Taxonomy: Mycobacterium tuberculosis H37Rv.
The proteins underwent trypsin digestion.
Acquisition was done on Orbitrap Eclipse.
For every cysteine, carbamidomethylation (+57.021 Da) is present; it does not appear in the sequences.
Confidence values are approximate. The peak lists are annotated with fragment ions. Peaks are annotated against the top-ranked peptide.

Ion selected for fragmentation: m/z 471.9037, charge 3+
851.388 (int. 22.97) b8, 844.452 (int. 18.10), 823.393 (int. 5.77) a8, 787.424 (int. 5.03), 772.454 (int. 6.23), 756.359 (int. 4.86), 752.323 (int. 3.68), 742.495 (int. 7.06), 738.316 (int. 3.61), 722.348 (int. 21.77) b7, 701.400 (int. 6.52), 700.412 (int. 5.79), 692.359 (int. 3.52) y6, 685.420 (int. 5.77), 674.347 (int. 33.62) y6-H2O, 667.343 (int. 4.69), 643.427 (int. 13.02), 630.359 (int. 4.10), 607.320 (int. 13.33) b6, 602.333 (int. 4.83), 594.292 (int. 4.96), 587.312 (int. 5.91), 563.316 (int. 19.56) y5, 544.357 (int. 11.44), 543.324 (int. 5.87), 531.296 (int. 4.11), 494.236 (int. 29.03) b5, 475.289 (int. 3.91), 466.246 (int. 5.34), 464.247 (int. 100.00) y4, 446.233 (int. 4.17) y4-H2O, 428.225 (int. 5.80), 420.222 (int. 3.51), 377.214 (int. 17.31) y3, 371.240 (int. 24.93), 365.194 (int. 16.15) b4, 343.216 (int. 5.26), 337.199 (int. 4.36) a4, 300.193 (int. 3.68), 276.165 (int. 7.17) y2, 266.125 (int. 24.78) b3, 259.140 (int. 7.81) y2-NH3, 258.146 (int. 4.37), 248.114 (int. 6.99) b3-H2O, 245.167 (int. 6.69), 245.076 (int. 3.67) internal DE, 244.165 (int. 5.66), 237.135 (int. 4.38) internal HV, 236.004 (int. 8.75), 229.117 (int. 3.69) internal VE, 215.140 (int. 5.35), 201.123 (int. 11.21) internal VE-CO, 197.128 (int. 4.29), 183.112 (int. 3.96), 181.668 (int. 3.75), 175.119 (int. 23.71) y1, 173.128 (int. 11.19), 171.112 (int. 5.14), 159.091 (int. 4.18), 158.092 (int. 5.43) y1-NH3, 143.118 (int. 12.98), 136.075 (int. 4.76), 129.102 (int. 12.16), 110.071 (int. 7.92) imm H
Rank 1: GAHVELDEVSTTR - 0.99
Modified residues: none | Molecular formula: C58H96N18O23 | Error: -0.2 ppm | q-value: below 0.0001 | Source protein: Diacylglycerol kinase (dagK, P9WP29) | Order taken from the database: G1-H3